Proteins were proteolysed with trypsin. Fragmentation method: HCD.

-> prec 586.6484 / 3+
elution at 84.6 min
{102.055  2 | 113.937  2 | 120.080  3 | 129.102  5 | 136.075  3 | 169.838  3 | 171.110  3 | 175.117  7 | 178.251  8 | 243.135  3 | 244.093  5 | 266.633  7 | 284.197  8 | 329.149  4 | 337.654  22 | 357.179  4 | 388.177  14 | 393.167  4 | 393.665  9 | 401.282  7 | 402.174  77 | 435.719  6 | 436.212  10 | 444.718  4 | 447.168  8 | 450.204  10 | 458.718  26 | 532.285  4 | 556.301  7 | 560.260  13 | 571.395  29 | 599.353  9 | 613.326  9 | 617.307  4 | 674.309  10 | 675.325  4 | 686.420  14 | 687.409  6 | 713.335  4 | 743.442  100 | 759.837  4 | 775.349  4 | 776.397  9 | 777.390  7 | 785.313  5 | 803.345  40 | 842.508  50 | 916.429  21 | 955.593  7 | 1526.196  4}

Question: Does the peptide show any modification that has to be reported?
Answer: No.

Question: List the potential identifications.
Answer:
1. HGHDINELVGDGIILR 99%

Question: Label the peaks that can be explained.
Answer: 102.06 [imm. E], 175.12 [y_1], 243.14 [internal EL], 244.09 [internal NE], 284.20 [internal GII], 329.15 [internal VGDG], 337.65 [b_6^2+], 357.18 [internal INE], 393.17 [b_7-H2O^2+], 393.67 [b_7-NH3^2+], 401.28 [y_3], 402.17 [b_7^2+], 447.17 [b_4], 450.20 [b_8-NH3^2+], 458.72 [b_8^2+], 560.26 [b_5], 571.40 [y_5], 674.31 [b_6], 686.42 [y_6], 743.44 [y_7], 775.35 [a_7], 803.35 [b_7], 842.51 [y_8], 916.43 [b_8], 955.59 [y_9]